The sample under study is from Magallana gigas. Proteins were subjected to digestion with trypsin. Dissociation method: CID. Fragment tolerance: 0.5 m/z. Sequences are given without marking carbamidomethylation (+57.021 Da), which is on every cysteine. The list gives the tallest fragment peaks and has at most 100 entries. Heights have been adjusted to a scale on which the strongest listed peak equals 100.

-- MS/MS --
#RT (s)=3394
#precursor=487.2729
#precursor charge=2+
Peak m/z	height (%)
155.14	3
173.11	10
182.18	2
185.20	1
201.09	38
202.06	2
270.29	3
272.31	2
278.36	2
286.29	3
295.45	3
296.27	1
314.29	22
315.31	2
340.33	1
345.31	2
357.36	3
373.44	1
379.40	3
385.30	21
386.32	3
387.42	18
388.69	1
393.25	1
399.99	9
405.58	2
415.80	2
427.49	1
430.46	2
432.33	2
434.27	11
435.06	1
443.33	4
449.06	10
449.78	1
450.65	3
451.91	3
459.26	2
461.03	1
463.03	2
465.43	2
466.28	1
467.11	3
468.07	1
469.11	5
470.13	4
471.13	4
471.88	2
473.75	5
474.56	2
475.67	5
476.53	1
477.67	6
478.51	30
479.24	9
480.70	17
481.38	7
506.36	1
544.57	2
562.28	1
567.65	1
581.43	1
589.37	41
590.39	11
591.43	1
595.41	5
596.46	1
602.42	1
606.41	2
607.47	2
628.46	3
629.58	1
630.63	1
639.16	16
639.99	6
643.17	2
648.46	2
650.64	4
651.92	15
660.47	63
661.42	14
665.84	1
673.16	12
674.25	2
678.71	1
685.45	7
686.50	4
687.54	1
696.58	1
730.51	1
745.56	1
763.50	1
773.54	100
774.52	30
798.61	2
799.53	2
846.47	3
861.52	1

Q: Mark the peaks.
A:
a2 173.11
b2 201.09
a3 286.29
b3 314.29
y3 379.40
b4 385.30
b4 M+1 386.32
y7^2 387.42
y8^2 451.91
prec-H2O^2 478.51
y5 589.37
y5 M+1 590.39
b6 595.41
b6 M+1 596.46
y6 660.47
y6 M+1 661.42
y7 773.54
y7 M+1 774.52

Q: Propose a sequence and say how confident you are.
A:
  AEIAPITMK - 99%

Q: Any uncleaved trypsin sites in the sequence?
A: Missed cleavages: none.

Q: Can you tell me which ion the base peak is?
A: The m/z 773.54 peak is y7, meaning the last 7 residues (IAPITMK), charge 1+.

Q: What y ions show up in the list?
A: y3, y5, y6, y7 and y8.

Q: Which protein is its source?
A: 3-ketoacyl-CoA thiolase, mitochondrial (CGI_10002160, K1PF60), residues 209 to 217; the same sequence is also encoded elsewhere (other genes: 4).